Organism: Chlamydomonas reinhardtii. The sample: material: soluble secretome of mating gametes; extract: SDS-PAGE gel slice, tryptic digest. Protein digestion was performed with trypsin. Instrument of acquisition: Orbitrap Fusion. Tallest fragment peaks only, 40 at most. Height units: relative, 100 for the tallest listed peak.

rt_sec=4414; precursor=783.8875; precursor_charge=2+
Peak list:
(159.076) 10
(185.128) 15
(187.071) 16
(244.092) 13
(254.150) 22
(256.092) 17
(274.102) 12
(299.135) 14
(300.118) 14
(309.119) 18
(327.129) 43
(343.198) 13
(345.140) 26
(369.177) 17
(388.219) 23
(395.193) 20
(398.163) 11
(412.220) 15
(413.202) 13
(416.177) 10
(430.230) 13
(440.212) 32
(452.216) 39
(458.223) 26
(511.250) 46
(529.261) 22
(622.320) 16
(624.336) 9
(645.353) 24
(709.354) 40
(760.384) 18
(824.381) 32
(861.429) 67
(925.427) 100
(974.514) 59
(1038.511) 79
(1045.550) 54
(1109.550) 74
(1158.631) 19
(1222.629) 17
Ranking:
#1 ADGTLAITDSGIGM[+15.9949]TK | 0.99
Mods: oxidation on M14 | Molecular formula: C64H111N17O26S | Bond coverage: 11 of 15 | Protein: Histidine kinase/HSP90-like ATPase domain-containing protein (CHLRE_09g386750v5, A8J1U1) | Residues: 75-90 | Observed mass: 1565.760 Da
Peak labels:
395.193	y3
452.216	y4
622.320	y6
709.354	y7
824.381	y8
925.427	y9
1038.511	y10
1109.550	y11
1222.629	y12
187.071	b2
244.092	b3
345.140	b4
458.223	b5
529.261	b6
388.219	y4-CH4SO
645.353	y7-CH4SO
760.384	y8-CH4SO
861.429	y9-CH4SO
974.514	y10-CH4SO
1045.550	y11-CH4SO
1158.631	y12-CH4SO
327.129	b4-H2O
440.212	b5-H2O
511.250	b6-H2O
624.336	b7-H2O
159.076	a2
430.230	a5
185.128	int LA
256.092	int DGT-H2O
274.102	int DGT
343.198	int GTLA